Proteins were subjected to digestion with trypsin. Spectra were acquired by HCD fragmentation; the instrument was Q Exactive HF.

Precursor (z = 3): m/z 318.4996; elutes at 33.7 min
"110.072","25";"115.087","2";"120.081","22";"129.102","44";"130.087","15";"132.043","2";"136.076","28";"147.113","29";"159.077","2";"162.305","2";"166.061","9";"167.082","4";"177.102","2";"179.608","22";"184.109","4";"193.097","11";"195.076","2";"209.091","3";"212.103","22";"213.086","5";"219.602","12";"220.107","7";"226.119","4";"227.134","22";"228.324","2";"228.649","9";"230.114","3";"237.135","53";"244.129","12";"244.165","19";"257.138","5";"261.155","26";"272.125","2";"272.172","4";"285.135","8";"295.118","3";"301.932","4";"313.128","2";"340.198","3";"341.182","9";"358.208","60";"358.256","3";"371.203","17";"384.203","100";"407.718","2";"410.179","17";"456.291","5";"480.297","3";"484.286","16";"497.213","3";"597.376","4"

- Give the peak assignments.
  147.113 y1
261.155 y2
358.208 y3
179.608 y3 2+
237.135 b2
384.203 b3
129.102 y1-H2O
130.087 y1-NH3
244.129 y2-NH3
340.198 y3-H2O
341.182 y3-NH3
184.109 internal PN-CO
212.103 internal PN
213.086 internal PD
257.138 internal HF-CO
285.135 internal HF
497.213 internal HFPD
110.072 imm. H
120.081 imm. F

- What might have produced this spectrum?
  {"VHFPDPNK": 0.95}

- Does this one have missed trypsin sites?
  Missed cleavages: none.

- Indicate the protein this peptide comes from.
  NEDD8-conjugating enzyme UBE2F (Ube2f, Q9CY34), residues 54 to 61 (shared; other genes: 1).

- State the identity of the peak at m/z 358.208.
  m/z 358.208 is due to y3, that is, the last 3 residues (PNK), charge 1+.

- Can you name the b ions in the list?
  b2 and b3.